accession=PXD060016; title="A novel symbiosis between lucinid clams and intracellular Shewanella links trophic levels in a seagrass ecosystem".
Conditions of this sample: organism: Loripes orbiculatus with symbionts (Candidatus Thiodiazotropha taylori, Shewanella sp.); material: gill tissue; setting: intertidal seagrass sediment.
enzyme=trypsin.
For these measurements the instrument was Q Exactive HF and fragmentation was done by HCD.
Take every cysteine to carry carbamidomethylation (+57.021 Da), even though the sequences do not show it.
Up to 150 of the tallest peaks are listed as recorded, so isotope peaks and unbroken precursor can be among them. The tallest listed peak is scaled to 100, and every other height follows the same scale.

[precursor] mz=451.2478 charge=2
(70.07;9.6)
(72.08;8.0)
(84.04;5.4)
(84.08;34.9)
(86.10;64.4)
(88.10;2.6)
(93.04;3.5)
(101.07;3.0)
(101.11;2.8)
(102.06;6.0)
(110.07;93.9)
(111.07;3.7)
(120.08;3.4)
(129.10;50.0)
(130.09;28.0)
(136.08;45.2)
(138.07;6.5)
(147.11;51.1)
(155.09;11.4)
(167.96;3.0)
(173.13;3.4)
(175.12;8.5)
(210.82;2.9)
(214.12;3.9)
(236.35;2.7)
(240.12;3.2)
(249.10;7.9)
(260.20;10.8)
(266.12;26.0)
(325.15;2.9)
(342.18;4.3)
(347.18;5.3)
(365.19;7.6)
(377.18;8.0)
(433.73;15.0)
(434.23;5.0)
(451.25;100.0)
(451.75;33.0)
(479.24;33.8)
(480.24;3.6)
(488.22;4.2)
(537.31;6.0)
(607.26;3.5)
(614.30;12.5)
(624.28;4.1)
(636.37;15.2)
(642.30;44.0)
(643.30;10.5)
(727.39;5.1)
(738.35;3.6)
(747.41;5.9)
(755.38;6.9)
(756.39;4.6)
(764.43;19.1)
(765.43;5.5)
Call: HQVNYLK [99%]
Modifications: none | Chemical formula: C41H64N12O11 | Calculated monoisotopic mass: 900.4818 Da | Cleavages seen: 6 of 6 | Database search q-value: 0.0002 | Observed mass: 900.481 Da | Order taken from the database: none
Annotated peaks:
72.08,Imm-V
84.04,Imm-Q-NH3
84.08,Imm-K-NH3
86.10,Imm-L/I
101.07,Imm-Q
101.11,Imm-K
110.07,Imm-H
111.07,Imm-H iso1
129.10,y1-H2O
130.09,y1-NH3
136.08,Imm-Y
147.11,y1
214.12,int. VN
240.12,b4++
249.10,b2-NH3
260.20,y2
266.12,b2
342.18,int. QVN
347.18,b3-H2O
365.19,b3
377.18,int. VNY
451.25,parent++
451.75,parent++ iso1
479.24,b4
480.24,b4 iso1
537.31,y4
614.30,a5
636.37,y5
642.30,b5
643.30,b5 iso1
727.39,a6
738.35,b6-NH3
747.41,y6-NH3
755.38,b6
756.39,b6 iso1
764.43,y6
765.43,y6 iso1